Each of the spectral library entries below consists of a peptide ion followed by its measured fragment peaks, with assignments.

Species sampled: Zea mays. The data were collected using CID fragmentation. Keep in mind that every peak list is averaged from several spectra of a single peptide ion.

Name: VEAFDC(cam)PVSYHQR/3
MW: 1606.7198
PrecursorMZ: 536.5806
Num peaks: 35
201.1201 90 a2
229.1135 109 b2
276.0582 53 int DC(cam)
300.1502 66 b3
303.1725 84 y2
334.1340 82 int AFD
351.1590 72
357.1511 53 int C(cam)PV
423.1271 90 int FDC(cam)
423.2024 40 y3-NH3
440.2298 161 y3
443.7230 173 y7²⁺
445.1651 52
463.1755 48 int EAFD
466.1670 45
494.1629 63 int AFDC(cam)
515.2258 69 y8-NH3²⁺
523.7377 248 y8²⁺
579.2657 33
581.2500 188 y9²⁺
603.2914 219 y4
623.2017 49
654.7826 214 y10²⁺
673.2933 61 y5-NH3
690.3166 999 y5
690.8028 223
722.2718 48 b6
745.8175 81 y12-H2O²⁺
754.8235 154 y12²⁺
789.3906 232 y6
868.4329 37 y7-H2O
869.4182 70 y7-NH3
886.4400 982 y7
1046.4669 152 y8
1161.4955 137 y9
ID confidence: 0.99

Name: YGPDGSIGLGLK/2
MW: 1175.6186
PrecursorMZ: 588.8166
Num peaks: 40
221.0871 39 b2
410.1296 77
414.1618 45
430.2653 42
430.2951 68 y4
433.1644 47 b4
470.2620 67
478.7656 999 y10²⁺
487.3184 262 y5
507.2771 372 y11²⁺
509.2300 28
517.2848 22
531.7613 25
549.2219 34
554.2496 110
565.7983 49
593.3306 237
600.3970 227 y6
653.3185 191
679.3333 30
687.4280 194 y7
692.3957 80
695.2865 71
717.3650 104
743.4258 23
744.4503 672 y8
747.3756 30
766.3962 166
789.4495 262
830.4461 75
858.3492 87
859.4766 675 y9
867.4379 21
869.4490 41
929.4538 68
943.5291 78
956.5268 367 y10
957.4169 92
961.5297 36
1013.5485 510 y11
ID confidence: 0.99